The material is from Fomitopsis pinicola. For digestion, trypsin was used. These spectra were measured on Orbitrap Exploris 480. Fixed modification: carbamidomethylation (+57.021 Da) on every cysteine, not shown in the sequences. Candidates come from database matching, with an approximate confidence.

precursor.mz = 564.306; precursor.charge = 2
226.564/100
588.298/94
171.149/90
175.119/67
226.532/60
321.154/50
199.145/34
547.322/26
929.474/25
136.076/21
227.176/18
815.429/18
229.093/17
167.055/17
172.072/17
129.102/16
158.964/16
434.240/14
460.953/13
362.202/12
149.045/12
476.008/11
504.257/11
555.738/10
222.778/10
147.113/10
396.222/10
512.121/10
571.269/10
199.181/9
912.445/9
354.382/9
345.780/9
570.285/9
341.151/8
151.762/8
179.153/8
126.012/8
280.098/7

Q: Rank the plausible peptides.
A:
- VVNGGIPENTK: confident

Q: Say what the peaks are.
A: 129.102 = y1-18 | 147.113 = y1 | 171.149 = a2 | 199.145 = b2 | 229.093 = NGG internal | 362.202 = y3 | 570.285 = y5-18 | 571.269 = y5-17 | 588.298 = y5 | 815.429 = y8 | 912.445 = y9-17 | 929.474 = y9

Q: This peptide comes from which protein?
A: Aldehyde dehydrogenase (FOMPIDRAFT_1023287, S8E8Q3, Fomitopsis schrenkii), residues 174 to 184.